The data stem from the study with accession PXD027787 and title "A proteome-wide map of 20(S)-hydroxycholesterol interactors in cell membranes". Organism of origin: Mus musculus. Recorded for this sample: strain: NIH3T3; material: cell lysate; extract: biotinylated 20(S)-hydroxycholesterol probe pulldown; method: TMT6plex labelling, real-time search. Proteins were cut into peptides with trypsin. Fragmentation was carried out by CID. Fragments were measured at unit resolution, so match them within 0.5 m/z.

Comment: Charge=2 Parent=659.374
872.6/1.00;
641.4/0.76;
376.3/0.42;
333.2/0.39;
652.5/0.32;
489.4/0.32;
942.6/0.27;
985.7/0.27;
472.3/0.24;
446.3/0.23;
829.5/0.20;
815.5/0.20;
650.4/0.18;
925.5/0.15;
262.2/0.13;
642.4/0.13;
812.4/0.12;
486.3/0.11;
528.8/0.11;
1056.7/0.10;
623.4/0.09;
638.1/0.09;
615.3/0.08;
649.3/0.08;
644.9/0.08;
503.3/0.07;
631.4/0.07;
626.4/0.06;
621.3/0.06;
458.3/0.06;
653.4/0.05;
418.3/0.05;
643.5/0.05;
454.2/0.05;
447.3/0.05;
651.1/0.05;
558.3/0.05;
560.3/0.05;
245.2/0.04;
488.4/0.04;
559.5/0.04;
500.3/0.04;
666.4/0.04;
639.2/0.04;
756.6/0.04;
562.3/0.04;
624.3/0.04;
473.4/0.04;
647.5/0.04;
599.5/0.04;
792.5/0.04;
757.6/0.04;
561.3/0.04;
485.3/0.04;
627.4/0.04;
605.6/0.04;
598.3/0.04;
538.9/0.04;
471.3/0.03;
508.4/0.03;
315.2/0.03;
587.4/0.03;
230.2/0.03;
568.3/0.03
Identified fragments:
- b2-NH3, 245.2
- b2, 262.2
- b3-H2O, 315.2
- b3, 333.2
- y1, 376.3
- a4, 418.3
- b4, 446.3
- b4+i, 447.3
- y2-H2O, 471.3
- b5-H2O, 485.3
- b5-NH3, 486.3
- y2, 489.4
- b5, 503.3
- y7^2, 528.8
- b6-NH3, 649.3
- precursor-H2O^2, 650.4
- y3, 652.5
- y3+i, 653.4
- b6, 666.4
- b7-NH3, 812.4
- y4, 815.5
- b7, 829.5
- y5, 872.6
- b8-NH3, 925.5
- b8, 942.6
- y6, 985.7
- y7, 1056.7
Sequence: NFAIGYYLK(tmt) (confidence 99%)
Mods: a TMT 6/10/11-plex tag on K9 | Formula: C62[13C]4H97N12[15N]O15 | Monoisotopic mass: 1316.7332 Da | Matched intensity: 65% | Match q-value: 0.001 | From protein: Glutaminase kidney isoform, mitochondrial (Gls, D3Z7P3) | Taxon: Mus musculus